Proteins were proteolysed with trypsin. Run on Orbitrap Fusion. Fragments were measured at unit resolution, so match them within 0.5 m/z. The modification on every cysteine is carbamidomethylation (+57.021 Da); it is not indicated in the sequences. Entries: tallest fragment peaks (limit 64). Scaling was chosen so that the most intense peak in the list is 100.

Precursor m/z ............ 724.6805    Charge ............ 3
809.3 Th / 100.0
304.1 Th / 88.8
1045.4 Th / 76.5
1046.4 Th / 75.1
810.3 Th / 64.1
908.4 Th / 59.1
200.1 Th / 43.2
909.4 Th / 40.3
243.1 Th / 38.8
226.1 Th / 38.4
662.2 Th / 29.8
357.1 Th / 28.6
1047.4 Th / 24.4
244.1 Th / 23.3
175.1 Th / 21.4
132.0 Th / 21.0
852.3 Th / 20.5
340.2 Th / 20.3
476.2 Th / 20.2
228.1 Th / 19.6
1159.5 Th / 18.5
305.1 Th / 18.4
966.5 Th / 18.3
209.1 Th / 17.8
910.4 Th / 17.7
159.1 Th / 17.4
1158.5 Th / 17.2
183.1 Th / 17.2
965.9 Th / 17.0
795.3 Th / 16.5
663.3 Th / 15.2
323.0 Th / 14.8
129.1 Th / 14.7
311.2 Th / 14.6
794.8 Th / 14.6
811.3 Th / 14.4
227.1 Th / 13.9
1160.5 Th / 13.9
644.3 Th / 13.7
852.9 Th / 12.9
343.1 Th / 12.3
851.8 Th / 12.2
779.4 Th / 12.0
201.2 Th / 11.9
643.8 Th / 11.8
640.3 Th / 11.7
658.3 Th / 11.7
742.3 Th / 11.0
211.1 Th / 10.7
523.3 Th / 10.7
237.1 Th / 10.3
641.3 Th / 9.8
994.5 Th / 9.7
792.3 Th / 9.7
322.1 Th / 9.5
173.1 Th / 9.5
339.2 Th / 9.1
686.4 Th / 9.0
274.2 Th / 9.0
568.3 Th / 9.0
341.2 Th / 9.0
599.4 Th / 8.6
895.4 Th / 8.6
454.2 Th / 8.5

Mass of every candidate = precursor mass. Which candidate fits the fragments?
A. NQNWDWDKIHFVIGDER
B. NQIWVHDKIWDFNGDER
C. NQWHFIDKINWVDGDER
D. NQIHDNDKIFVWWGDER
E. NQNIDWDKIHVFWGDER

E - NQNIDWDKIHVFWGDER.

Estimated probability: 99%
Peak identities:
ion	m/z
y6	809.3
y2	304.1
y8	1045.4
y6 isotope	810.3
y7	908.4
y7 isotope	909.4
b2	243.1
b2-NH3	226.1
y5	662.2
b3	357.1
y1	175.1
y13++	852.3
y4	476.2
immonium W	159.1
y9	1158.5
y15++	965.9
y5 isotope	663.3
y12++	794.8
y10++	643.8
y8++	523.3